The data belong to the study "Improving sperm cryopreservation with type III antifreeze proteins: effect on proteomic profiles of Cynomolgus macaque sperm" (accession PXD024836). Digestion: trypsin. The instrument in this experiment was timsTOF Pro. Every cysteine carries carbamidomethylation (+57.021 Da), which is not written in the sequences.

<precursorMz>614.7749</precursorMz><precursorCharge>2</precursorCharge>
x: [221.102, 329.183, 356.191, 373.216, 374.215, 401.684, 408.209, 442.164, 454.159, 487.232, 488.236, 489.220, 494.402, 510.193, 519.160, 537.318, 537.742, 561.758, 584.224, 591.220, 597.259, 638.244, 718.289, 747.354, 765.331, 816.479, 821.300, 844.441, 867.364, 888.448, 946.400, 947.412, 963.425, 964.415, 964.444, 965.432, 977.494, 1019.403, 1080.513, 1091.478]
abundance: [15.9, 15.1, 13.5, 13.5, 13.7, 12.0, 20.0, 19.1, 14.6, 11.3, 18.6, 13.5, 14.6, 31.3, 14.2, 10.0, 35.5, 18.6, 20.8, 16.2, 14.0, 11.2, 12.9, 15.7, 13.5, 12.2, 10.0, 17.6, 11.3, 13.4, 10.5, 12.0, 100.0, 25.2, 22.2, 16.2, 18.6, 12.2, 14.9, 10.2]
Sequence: HQPACFDTPR (leaning)
Neutral mass: 1227.535 Da
Labelled peaks:
ion	m/z
y3-NH3	356.191
y3	373.216
y9-NH3^2	537.742
internal PACFD	591.220
y8-NH3	946.400
y8-NH3 M+1	947.412
y8	963.425
y9	1091.478